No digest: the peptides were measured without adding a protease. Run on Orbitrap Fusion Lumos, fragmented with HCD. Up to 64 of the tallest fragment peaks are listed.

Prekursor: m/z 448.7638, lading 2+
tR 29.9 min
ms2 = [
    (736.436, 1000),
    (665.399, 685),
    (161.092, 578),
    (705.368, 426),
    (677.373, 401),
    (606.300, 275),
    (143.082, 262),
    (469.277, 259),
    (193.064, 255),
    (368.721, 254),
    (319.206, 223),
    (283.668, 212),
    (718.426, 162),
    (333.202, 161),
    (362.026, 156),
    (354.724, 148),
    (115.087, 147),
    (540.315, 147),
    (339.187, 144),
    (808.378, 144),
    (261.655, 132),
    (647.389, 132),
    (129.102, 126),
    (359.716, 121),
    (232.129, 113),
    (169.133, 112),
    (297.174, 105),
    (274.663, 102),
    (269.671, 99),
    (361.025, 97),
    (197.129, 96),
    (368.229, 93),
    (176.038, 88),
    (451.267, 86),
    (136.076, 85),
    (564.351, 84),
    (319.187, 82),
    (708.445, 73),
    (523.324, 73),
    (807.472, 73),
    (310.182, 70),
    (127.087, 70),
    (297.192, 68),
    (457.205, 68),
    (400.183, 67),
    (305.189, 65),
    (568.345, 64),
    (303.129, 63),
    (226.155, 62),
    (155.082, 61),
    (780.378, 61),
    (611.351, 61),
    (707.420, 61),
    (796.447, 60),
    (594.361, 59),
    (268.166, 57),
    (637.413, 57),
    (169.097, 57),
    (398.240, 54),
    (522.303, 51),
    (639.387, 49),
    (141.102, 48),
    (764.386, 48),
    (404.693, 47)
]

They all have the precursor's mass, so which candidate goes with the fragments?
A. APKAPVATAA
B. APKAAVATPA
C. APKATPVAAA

C
Tally of matched b and y ions: 8 for A, 6 for B and 12 for C.

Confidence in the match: secure
Interpreted peaks: a2 141.102; y2-H2O 143.082; y2 161.092; b2 169.097; int. PV-CO 169.133; int. PV 197.129; int. PK 226.155; y3 232.129; int. PVA 268.166; b6-H2O²⁺ 274.663; b6²⁺ 283.668; b3 297.192; b7²⁺ 333.202; b8-H2O²⁺ 359.716; b4 368.229; b8²⁺ 368.721; int. PKAT 398.240; b5-H2O 451.267; b5 469.277; int. PKATPV 594.361; b7-H2O 647.389; b7 665.399; a8 708.445; b8-H2O 718.426; b8 736.436; b9 807.472